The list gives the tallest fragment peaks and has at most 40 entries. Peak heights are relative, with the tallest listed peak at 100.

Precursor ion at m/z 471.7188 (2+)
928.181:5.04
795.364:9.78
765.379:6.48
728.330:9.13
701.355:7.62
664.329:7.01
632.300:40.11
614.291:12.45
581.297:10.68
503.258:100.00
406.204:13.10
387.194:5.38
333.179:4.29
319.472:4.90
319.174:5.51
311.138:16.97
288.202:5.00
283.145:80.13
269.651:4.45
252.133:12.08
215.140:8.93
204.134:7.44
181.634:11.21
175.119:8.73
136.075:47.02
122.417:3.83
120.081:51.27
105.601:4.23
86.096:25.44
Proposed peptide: FYEPSSGR [very strong, 99%]
Modified residues: none
Formula: C42H59N11O14
Mass error: -1.3 ppm
Matched intensity: 75%
Bond coverage: 6 of 7
Neutral mass: 941.423 Da
Assigned peaks: y5 503.26, a2 283.15, F immonium 120.08, Y immonium 136.08, y6 632.30, b2 311.14, y4 406.20, y6-18 614.29, y5^2+ 252.13, y7 795.36, y1 175.12, y3 319.17

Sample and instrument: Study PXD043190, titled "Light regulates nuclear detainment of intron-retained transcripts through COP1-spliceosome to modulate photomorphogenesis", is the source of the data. Biological source: Arabidopsis thaliana. Experimental condition: genotype: DCS2 overexpression (YFP tag); treatment: immunoprecipitation bait DCS2 (YFP tag). The digesting enzyme was trypsin. How were the spectra acquired? On Orbitrap Fusion, using HCD.